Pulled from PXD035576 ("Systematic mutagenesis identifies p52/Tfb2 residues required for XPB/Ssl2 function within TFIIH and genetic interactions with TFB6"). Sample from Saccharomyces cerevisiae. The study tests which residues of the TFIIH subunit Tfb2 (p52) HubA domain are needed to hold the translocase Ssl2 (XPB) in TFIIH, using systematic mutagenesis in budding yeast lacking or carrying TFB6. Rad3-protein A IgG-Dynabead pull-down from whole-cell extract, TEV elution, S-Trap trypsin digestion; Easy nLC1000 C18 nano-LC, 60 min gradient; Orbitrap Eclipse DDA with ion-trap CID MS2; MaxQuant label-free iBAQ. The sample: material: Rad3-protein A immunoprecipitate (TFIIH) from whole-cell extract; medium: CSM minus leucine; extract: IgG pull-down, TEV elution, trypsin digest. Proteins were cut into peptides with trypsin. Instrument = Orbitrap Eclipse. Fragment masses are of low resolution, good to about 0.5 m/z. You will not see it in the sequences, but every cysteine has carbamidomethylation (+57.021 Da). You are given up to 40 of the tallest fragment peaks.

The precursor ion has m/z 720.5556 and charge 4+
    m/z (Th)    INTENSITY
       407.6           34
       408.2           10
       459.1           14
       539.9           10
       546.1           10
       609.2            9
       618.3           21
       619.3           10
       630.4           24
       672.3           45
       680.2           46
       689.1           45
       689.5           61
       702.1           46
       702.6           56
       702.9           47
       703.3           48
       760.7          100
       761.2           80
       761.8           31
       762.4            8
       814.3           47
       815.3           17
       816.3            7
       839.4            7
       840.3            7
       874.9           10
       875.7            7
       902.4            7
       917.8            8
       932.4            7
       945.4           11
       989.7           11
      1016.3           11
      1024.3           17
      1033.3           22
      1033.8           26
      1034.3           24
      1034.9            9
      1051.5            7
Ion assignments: 407.6 = y7++ | 539.9 = b10++ or b15+++ | 618.3 = y5+ | 619.3 = y5+ isotope | 680.2 = y12++ | 689.5 = b19+++ | 760.7 = b14++ | 814.3 = y7+ | 815.3 = y7+ isotope | 874.9 = b16++ | 902.4 = b25+++ | 932.4 = b17++ | 945.4 = b9-H2O+ | 989.7 = b18++ | 1016.3 = y9+ | 1024.3 = b19-H2O++ | 1033.8 = b19++
Match: ESVHNHSDGDDVDIPMDDSPVNEEAR
Confidence: good
Chemical formula: C115H175N35O50S; Calculated mass: 2878.1948 Da; Precursor error: -0.5 ppm; Explained intensity: 44%; Backbone bonds with an ion: 7 of 25; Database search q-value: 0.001; Source protein: Serine/arginine (SR)-type shuttling mRNA binding protein HRB1 (HRB1, P38922); Location: 337-362; Species: Saccharomyces cerevisiae